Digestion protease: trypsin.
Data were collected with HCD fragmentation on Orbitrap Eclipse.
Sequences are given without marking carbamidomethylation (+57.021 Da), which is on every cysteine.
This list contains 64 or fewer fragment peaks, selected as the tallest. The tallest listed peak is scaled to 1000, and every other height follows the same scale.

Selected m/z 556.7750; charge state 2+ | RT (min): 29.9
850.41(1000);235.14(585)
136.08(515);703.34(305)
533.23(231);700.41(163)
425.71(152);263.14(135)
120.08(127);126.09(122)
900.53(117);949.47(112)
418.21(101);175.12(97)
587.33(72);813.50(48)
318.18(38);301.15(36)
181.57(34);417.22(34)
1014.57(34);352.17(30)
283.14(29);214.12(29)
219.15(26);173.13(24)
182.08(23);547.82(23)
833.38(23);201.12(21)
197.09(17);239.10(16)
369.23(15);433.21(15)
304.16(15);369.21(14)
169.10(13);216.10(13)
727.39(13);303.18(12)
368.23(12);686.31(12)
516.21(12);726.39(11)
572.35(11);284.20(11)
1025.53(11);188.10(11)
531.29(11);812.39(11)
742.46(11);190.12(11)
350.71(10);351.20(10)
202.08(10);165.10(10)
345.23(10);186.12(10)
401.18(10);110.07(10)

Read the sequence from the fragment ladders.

The precursor has m/z 556.7750 and charge 2+, which gives a neutral mass of 1111.535 Da.

y-ion series, C-terminus onward, starting at 19.018 (water plus a proton):
y1 175.12: +156.10 = R
y2 304.16: +129.04 = E
y3 418.21: +114.05 = N
y4 533.23: +115.02 = D
y(n) 703.34: +170.11 = a gap that fits A + V, or G + L/I (order open)
y(n) 850.41: +147.07 = F
y(n) 949.47: +99.06 = V
Remaining mass between the last y ion and MH+: 163.07 = Y

Partial sequence: YVF<gap 170.11>DNER.

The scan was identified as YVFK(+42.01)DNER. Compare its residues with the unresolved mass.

170.11: K(+42.01), 170.106 by calculation
Calculated mass 1111.530 Da; observed 1111.535 Da.

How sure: confident, 99%
Peak annotations: 175.12 is y1, 304.16 is y2, 418.21 is y3, 533.23 is y4, 703.34 is y5, 352.17 is y5++, 850.41 is y6, 425.71 is y6++, 949.47 is y7, 263.14 is b2, 401.18 is y3-NH3, 516.21 is y4-NH3, 686.31 is y5-NH3, 833.38 is y6-NH3, 235.14 is a2, 318.18 is internal FK(+42.01), 433.21 is internal FK(+42.01)D, 120.08 is immonium F, 126.09 is immonium K(ac)-NH3, 136.08 is immonium Y